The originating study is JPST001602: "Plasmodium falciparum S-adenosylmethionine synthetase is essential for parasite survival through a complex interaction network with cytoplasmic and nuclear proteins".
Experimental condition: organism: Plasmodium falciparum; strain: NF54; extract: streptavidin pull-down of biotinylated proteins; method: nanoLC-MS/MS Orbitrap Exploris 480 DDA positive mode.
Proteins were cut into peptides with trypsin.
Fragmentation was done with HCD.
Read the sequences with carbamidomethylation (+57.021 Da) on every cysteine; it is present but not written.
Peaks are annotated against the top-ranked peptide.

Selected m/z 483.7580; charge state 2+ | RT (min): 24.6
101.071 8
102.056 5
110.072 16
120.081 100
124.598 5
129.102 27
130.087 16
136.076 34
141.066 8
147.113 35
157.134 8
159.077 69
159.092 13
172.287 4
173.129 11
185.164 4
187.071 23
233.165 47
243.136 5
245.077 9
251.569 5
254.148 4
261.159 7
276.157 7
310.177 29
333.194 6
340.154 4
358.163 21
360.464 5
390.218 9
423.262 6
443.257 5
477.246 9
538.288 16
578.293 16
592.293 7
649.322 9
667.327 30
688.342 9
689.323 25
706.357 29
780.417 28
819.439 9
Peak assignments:
y1 147.11
y2 333.19
y3 390.22
y4 477.25
y5 578.29
y6 706.36
y7 819.44
b2 261.16
y1-H2O 129.10
y1-NH3 130.09
y6-H2O 688.34
y6-NH3 689.32
a2 233.17
immonium Q 101.07
immonium F 120.08
immonium W 159.09
Matches:
1. FLQTSGWK (secure)
PTMs: none | Chemical formula: C46H67N11O12 | Error: +4.5 ppm | Share of listed intensity explained: 49% | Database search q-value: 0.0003 | Observed mass: 965.501 Da